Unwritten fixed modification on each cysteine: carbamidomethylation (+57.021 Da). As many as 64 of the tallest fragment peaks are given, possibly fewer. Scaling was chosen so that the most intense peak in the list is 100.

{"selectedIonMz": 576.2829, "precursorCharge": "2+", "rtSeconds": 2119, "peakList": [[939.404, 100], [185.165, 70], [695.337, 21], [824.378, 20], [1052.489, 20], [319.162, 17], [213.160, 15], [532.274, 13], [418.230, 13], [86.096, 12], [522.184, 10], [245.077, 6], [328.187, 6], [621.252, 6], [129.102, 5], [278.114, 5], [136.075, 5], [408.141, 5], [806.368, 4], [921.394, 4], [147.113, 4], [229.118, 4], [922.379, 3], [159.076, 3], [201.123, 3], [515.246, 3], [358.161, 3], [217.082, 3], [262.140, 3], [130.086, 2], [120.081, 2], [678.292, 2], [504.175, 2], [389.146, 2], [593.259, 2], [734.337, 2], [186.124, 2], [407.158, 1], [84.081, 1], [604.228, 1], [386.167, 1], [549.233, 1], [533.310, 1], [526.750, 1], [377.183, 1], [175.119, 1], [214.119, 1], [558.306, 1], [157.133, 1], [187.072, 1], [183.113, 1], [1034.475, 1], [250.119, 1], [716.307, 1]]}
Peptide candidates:
1. VLDEYNVGDK: confident, 99%
Molecular formula: C50H78N12O19 | Monoisotopic mass: 1150.5506 Da | Precursor error: +0.5 ppm | Bond coverage: 9 of 9 | From protein: Protease Do-like 8 (KIW84_011892, A0A9D5BG97) | Residues: 420-429
Assignments: y1 147.11, y2 262.14, y3 319.16, y4 418.23, y5 532.27, y6 695.34, y7 824.38, y8 939.40, y9 1052.49, y9(2+) 526.75, b2 213.16, b3 328.19, b6 734.34, y1-H2O 129.10, y1-NH3 130.09, y5-NH3 515.25, y7-H2O 806.37, y8-H2O 921.39, y8-NH3 922.38, y9-H2O 1034.48, a2 185.17, int. NV-CO 186.12, int. LD-CO 201.12, int. NV 214.12, int. DE-CO 217.08, int. LD 229.12, int. DE 245.08, int. YN-CO 250.12, int. YN 278.11, int. LDE 358.16, int. YNV 377.18, int. NVGD 386.17, int. EYN-H2O 389.15, int. EYN 407.16, int. DEY 408.14, int. DEYN 522.18, imm. K-NH3 84.08, imm. L/I 86.10, imm. Y 136.08

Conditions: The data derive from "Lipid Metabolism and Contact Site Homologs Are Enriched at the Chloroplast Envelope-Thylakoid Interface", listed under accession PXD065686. The biological source of the sample is Lathyrus oleraceus. Sample details: material: chloroplast membrane fraction; extract: sucrose gradient membrane fraction, in-gel tryptic digest. Protein cleavage by trypsin. Instrument for these spectra: Orbitrap Eclipse.